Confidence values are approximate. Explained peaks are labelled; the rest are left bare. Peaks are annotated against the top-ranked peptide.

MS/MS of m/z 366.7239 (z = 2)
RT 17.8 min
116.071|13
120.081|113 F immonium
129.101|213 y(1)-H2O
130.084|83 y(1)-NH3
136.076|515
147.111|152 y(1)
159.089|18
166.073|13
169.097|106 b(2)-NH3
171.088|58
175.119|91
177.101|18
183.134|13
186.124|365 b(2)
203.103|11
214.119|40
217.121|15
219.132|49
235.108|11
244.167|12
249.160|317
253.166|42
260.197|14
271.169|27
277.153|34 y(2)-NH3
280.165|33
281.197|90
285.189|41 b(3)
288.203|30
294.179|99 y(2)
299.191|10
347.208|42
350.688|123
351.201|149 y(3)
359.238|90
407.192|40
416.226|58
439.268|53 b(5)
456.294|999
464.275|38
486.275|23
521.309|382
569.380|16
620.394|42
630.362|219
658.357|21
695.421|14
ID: KGVPGFK (fairly confident, 95%)
Modifications: none; Monoisotopic mass: 731.4330 Da; Intensity explained: 28%; Stretches of unproven order: K1-G2

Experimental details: Protease used: trypsin.